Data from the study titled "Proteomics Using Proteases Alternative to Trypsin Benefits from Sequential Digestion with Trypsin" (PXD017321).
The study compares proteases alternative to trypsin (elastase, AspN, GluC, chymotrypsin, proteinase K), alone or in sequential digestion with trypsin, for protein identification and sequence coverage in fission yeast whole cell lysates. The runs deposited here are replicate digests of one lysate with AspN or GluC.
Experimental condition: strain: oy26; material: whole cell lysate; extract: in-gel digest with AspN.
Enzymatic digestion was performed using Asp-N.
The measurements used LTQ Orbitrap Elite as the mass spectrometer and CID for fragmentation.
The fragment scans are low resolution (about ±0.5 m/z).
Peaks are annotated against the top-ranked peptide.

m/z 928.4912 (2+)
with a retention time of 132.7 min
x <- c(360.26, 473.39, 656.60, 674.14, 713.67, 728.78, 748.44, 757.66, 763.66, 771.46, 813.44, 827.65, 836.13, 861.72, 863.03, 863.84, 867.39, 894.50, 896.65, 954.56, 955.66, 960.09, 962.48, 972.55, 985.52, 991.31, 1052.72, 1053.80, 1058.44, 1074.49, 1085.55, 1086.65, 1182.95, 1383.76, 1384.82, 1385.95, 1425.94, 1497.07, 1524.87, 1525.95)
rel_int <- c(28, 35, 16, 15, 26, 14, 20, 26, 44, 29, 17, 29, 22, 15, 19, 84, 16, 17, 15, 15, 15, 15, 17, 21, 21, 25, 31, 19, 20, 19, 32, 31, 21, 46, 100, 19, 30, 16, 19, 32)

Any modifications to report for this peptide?
Affirmative: oxidation on M3.

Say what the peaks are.
771.46 y7
1383.76 y13
1497.07 y14 +I
360.26 b3 +DPM[Oxidation]
473.39 b4 +I
972.55 b9
1085.55 b10 +L
1425.94 b13 +KVL
713.67 b13²⁺
1524.87 b14 +V
827.65 b15²⁺ +E
954.56 b9-H2O

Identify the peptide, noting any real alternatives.
DPM[Oxidation]IPDSEALKVLVEAL (prob. 0.99)

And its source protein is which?
Histidine--tRNA ligase, mitochondrial (hts1, O43011), residues 216 to 232.